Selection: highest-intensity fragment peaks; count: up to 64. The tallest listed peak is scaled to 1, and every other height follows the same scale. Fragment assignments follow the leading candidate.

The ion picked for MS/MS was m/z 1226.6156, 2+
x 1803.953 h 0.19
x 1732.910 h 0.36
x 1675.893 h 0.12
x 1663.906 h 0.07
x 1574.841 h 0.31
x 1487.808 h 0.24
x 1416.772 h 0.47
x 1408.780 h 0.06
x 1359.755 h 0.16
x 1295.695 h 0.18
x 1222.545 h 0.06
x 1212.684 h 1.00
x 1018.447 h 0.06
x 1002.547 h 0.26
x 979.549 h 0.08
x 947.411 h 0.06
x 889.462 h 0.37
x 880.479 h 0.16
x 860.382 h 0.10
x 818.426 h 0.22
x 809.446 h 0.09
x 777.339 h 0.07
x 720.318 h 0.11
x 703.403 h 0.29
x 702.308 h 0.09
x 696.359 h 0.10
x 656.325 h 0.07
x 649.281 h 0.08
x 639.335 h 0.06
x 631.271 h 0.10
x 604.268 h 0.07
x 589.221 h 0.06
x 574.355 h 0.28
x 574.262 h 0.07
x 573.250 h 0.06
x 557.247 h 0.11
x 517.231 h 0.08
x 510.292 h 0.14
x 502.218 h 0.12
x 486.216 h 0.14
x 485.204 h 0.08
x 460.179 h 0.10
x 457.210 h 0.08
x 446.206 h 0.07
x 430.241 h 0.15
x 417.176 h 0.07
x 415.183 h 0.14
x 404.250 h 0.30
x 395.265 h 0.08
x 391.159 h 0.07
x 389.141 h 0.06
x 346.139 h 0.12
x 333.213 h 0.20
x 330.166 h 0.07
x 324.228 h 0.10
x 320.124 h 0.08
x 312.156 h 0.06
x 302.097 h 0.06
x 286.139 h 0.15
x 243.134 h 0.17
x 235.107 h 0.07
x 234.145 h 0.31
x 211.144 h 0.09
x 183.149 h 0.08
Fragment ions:
y2 +SK: 234.145
y3 +V: 333.213
y4 +A: 404.250
y6 +GL: 574.355
y7 +E: 703.403
y8 +D: 818.426
y9 +A: 889.462
y10 +I: 1002.547
y12 +PI: 1212.684
y13 +F: 1359.755
y14 +G: 1416.772
y15 +A: 1487.808
y16 +S: 1574.841
y17 +T: 1675.893
y18 +G: 1732.910
y19 +A: 1803.953
b3 +GDI: 286.139
b4 +E: 415.183
b5 +S: 502.218
b6 +F: 649.281
b7 +A: 720.318
b8 +G: 777.339
b6-H2O: 631.271
b7-H2O: 702.308
b9-H2O: 860.382
b10-H2O: 947.411
b11-H2O: 1018.447
b13-H2O: 1222.545
PI-CO internal: 183.149
PI internal: 211.144
SF internal: 235.107
IE internal: 243.134
DEG internal: 302.097
IES-H2O internal: 312.156
PII internal: 324.228
IES internal: 330.166
PIIA internal: 395.265
PIIAD internal: 510.292
PIIADE internal: 639.335
Possible identities: {"GDIESFAGTSAGFPIIADEGLAVSK": "99%"}
Modifications: none | Calculated monoisotopic mass: 2451.2169 Da | Backbone bonds with an ion: 19 of 24 | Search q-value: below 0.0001 | Protein: Alkyl hydroperoxide reductase C (SPO3383, Q5LN29) | Protein positions: 82-106 | Protein's organism: Ruegeria pomeroyi

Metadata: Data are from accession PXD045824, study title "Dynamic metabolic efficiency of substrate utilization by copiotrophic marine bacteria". Species listed for the study: Alteromonas macleodii and Ruegeria pomeroyi DSS-3. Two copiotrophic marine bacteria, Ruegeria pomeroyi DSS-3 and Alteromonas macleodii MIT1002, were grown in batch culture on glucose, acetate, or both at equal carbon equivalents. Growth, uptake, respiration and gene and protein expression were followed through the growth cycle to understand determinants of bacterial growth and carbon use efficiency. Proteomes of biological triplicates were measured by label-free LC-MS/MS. Cleavage enzyme: trypsin. Measurements were performed with Orbitrap Fusion as the instrument.